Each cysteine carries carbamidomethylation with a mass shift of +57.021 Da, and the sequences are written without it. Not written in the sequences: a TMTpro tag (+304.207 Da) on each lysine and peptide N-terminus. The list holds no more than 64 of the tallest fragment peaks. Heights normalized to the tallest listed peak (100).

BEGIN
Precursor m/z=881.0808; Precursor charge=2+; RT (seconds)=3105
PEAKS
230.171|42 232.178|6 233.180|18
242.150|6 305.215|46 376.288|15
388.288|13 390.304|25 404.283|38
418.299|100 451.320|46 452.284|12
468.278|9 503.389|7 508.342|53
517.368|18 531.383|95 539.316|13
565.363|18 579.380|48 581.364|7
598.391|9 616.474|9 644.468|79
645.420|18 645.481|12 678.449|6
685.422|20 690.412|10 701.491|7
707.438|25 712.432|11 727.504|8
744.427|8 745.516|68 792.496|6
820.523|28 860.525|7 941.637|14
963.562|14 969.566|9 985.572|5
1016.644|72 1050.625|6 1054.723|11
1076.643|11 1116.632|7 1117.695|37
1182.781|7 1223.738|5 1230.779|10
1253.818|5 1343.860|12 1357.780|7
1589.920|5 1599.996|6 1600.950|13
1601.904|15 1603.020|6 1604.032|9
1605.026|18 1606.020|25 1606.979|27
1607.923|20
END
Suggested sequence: LLITPVLQAGK
Probability correct: 0.99
Theoretical neutral mass: 1760.1421 Da | Intensity explained: 61% | Bond coverage: 9 of 10 | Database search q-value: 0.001 | Source protein: Lysosomal alpha-glucosidase (GAA, P10253) | Protein positions: 750-760 | Species: Homo sapiens | Observed mass: 1760.147 Da | Termini: one end was not made by the enzyme | Order not shown by the fragments: P5-V6
Annotation:
242.150 int. LQ
305.215 intact tag
390.304 a1
418.299 b1
451.320 y1
503.389 a2
508.342 y2
531.383 b2
579.380 y3
616.474 a3
644.468 b3
690.412 y4-NH3
707.438 y4
727.504 b4-H2O
745.516 b4
820.523 y5
941.637 b6
1016.644 y7
1054.723 b7
1117.695 y8
1182.781 b8
1230.779 y9
1253.818 b9
1343.860 y10

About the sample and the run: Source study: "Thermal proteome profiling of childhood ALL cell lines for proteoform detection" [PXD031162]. The material is from Homo sapiens. The protease used was trypsin. The fragmentation method was HCD, and the measurements were made on Q Exactive HF.